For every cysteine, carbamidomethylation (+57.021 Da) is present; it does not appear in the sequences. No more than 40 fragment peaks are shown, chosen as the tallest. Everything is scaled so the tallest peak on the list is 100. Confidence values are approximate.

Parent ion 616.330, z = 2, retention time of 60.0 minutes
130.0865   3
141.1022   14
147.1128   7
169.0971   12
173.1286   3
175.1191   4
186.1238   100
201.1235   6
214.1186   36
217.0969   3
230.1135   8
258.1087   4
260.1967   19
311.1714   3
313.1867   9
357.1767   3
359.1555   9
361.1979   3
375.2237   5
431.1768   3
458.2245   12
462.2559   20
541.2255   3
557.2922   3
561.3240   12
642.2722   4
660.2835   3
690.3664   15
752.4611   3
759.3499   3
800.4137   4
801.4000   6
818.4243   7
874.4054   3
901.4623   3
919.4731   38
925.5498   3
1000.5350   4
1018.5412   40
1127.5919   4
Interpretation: NVVTQEVSDLK, 99%
Modified residues: none
Formula: C52H90N14O20
Monoisotopic mass: 1230.6456 Da
Matched intensity: 85%
Bond coverage: 9 of 10
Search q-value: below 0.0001
Source protein: Thioredoxin reductase (KK1_001499, A0A151SKE3)
Species: Cajanus cajan
Neutral mass: 1230.645 Da
Residues whose order the peaks leave open: N1-V2
Annotated peaks:
130.0865 → y1-NH3
147.1128 → y1
173.1286 → internal-VT-CO
186.1238 → a2
201.1235 → internal-VT
214.1186 → b2
230.1135 → internal-TQ
258.1087 → internal-QE
260.1967 → y2
313.1867 → b3
357.1767 → internal-QEV
359.1555 → internal-TQE
375.2237 → y3
431.1768 → internal-EVSD
458.2245 → internal-VTQE
462.2559 → y4
561.3240 → y5
690.3664 → y6
800.4137 → y7-H2O
801.4000 → y7-NH3
818.4243 → y7
901.4623 → y8-H2O
919.4731 → y8
1000.5350 → y9-H2O
1018.5412 → y9

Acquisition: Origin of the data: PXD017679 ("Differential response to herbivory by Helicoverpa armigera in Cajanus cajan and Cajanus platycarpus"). The sample was prepared from Cajanus cajan. Recorded for this sample: material: leaf. Cleavage enzyme: trypsin. Measured on Q Exactive HF.